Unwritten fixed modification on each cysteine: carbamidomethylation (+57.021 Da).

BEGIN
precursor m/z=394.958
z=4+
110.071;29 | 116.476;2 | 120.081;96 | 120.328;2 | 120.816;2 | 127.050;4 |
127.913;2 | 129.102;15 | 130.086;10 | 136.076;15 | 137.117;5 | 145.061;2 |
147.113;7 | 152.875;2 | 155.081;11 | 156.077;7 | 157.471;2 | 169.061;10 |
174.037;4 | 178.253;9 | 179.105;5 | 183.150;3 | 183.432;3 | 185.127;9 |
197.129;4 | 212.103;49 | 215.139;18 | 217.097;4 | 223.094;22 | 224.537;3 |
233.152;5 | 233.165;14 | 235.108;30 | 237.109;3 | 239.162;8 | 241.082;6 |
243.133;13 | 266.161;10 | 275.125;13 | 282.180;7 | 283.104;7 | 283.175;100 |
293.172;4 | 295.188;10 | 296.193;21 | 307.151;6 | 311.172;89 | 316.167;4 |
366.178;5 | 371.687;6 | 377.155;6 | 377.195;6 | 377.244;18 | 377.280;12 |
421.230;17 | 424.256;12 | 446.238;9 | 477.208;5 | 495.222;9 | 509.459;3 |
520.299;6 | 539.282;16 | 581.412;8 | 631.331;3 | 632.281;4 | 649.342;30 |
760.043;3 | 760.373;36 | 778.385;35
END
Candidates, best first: {"PGGVLDFLEEVHHK": 0.99}
PTMs: none
Formula: C72H109N19O21
Intensity explained: 67%
Backbone bonds with an ion: 11 of 13
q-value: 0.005
Protein's organism: Homo sapiens
Measured neutral mass: 1575.803 Da
Cleavage: one end was not made by the enzyme
Annotation: {"y1": 147.113, "y3": 421.230, "y4": 520.299, "y5": 649.342, "y6": 778.385, "y7^2+": 446.238, "b2": 155.081, "b3": 212.103, "b4": 311.172, "b5": 424.256, "b6": 539.282, "y1-18": 129.102, "y1-17": 130.086, "y2-18": 266.161, "y5-18": 631.331, "y5-18^2+": 316.167, "y6-18": 760.373, "a4": 283.175, "int LE-28": 215.139, "int LE": 243.133, "int HH": 275.125, "int EVH": 366.178, "int EEVH": 495.222, "H immonium": 110.071, "F immonium": 120.081}

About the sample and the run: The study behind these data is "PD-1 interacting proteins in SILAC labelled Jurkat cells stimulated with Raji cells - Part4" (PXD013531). Sample species: Homo sapiens. Recorded for this sample: strain: Jurkat T cells with heavy-labelled Raji B cells; material: PD-1-OST affinity-purified complexes from cell lysate; extract: Strep-Tactin affinity purification. The peptides come from proteins digested with trypsin. The instrument in this experiment was Orbitrap Fusion Lumos. Multiply charged fragments may be listed at their singly charged m/z, since the data were charge-deconvoluted.